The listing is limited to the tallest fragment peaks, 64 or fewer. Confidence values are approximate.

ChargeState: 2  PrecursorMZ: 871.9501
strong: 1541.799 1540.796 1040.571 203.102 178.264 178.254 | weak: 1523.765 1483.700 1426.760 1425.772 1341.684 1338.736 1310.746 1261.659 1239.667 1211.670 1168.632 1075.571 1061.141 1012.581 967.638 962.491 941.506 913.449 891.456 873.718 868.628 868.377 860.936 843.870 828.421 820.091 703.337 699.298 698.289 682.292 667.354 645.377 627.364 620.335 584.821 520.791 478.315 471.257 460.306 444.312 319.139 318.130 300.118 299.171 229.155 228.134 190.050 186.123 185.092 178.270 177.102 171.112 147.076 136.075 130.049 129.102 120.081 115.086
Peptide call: NVERLSELVQAVSDPS (0.99)
PTMs: none | Molecular formula: C73H123N21O28 | Intensity explained: 41% | Source protein: Tripeptidyl-peptidase 1 (TPP1, O14773) | Order taken from the database: N1-E7, P15-S16
Ions assigned:
185.092 → y2-H2O
186.123 → a2
203.102 → y2
299.171 → internal VQA
300.118 → y3-H2O
318.130 → y3
471.257 → b8^2+
520.791 → b9^2+
584.821 → b10^2+
620.335 → b11^2+
828.421 → b7
941.506 → b8
1012.581 → a9
1040.571 → b9
1168.632 → b10
1211.670 → a11
1239.667 → b11
1310.746 → a12
1338.736 → b12
1425.772 → b13
1523.765 → b14-NH3
1540.796 → b14
1541.799 → b14 M+1
Likely co-fragmented peptide: GFNYWIASSRSVDLQ [z=2] - y1 147.076, b3 319.139, y8 891.456, y9 962.491, y10 1075.571, y11 1261.659, b13 1483.700

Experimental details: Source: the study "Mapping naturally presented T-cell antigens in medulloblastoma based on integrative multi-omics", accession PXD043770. The sample derives from Homo sapiens. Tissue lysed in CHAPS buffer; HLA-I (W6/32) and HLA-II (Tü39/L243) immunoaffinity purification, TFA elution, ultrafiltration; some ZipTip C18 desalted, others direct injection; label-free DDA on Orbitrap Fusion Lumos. Experimental condition: material: brain tumor tissue; clinical group: medulloblastoma; extract: HLA class II immunoprecipitation (Tü39 and L243). Protease treatment was omitted before the peptides were measured. Acquisition: HCD on Orbitrap Fusion Lumos.